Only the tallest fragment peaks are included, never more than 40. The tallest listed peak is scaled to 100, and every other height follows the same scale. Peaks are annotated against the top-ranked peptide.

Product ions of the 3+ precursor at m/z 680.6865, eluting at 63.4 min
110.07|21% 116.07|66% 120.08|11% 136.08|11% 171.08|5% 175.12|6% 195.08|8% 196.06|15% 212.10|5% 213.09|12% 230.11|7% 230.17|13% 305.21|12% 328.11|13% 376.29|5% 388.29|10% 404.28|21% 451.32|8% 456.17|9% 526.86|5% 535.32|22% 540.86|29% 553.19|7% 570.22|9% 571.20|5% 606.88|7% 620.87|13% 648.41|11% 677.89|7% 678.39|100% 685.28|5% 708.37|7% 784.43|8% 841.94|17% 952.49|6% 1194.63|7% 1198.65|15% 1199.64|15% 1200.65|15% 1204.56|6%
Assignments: 678.39 b6++, 116.07 y1+, 540.86 b4++, 535.32 b2+, 404.28 b1+, 841.94 b9++, 328.11 int DPN(+0.98), 620.87 b5++, 305.21 tag ion, 213.09 y2-NH3+, 648.41 b3+, 456.17 y4-NH3+, 570.22 y5-H2O+, 784.43 b8++, 708.37 int K(+304.21)C(+57.02)D, 230.11 y2+, 571.20 y5-NH3+, 685.28 y6+, 376.29 a1+, 212.10 y2-H2O+
Best match: (+304.21)-VMIK(+304.21)C(+57.02)DPN(+0.98)DQNP
Certainty: good
Elemental formula: C74[13C]14H144N18[15N]4O28S2
Calculated monoisotopic mass: 2039.0313 Da
Mass error: +3.1 ppm
Intensity explained: 65%
Bond coverage: 10 of 11
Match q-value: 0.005
Organism: Mus musculus
Neutral mass: 2039.038 Da
Stretches of unproven order: P7-N8

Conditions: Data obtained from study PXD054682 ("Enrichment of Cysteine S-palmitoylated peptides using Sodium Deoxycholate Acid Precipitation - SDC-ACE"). Species in the dataset: Acyrthosiphon pisum and Mus musculus. Sample conditions: material: tissue membrane protein fraction (pooled TMT mix of six tissues); tmt channels: kidney, heart, brain, liver, brown adipose tissue, white adipose tissue (2 replicates each), tissue mixture; extract: SDC-ACE enriched de-palmitoylated peptides; method: TMTpro labelling, high pH RP fractionation, Orbitrap Exploris 480, HCD; fraction: high pH fraction 05. Digestion of the proteins employed trypsin. Fragmentation by HCD.